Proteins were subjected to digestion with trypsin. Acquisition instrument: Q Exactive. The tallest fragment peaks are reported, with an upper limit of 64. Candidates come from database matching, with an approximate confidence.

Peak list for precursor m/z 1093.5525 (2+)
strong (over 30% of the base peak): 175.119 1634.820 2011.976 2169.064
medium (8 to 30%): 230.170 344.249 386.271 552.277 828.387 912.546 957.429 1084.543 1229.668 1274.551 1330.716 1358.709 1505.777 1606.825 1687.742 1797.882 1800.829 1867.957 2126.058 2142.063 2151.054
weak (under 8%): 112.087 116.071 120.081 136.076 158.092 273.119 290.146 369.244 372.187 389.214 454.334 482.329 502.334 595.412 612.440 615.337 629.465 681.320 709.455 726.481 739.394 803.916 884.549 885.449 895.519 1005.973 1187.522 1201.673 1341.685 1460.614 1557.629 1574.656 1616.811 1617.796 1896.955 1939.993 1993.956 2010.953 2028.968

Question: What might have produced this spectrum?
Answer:
1) (+229.16)-RILNGESTEEFEYVDR - 0.99

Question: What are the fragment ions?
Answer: 175.119 (y1) | 290.146 (y2) | 389.214 (y3) | 552.277 (y4) | 681.320 (y5) | 828.387 (y6) | 957.429 (y7) | 1187.522 (y9) | 1274.551 (y10) | 1460.614 (y12) | 1574.656 (y13) | 1687.742 (y14) | 1800.829 (y15) | 386.271 (b1) | 612.440 (b3) | 726.481 (b4) | 912.546 (b6) | 1229.668 (b9) | 615.337 (b9²⁺) | 1358.709 (b10) | 1505.777 (b11) | 1634.820 (b12) | 1797.882 (b13) | 1896.955 (b14) | 2011.976 (b15) | 158.092 (y1-NH3) | 273.119 (y2-NH3) | 372.187 (y3-NH3) | 1557.629 (y13-NH3) | 482.329 (b2-NH3) | 595.412 (b3-NH3) | 709.455 (b4-NH3) | 895.519 (b6-NH3) | 1341.685 (b10-NH3) | 1616.811 (b12-H2O) | 1617.796 (b12-NH3) | 1993.956 (b15-H2O) | 884.549 (a6) | 1201.673 (a9) | 1330.716 (a10) | 1606.825 (a12) | 1084.543 (parent-H2O²⁺) | 112.087 (imm R-NH3) | 120.081 (imm F) | 136.076 (imm Y) | 230.170 (intact tag)

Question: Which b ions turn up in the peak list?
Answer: b1, b3, b4, b6, b9, b10, b11, b12, b13, b14 and b15.

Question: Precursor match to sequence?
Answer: Theoretical m/z 1093.5500; mass error +2.3 ppm.

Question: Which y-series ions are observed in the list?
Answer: y1, y2, y3, y4, y5, y6, y7, y9, y10, y12, y13, y14 and y15.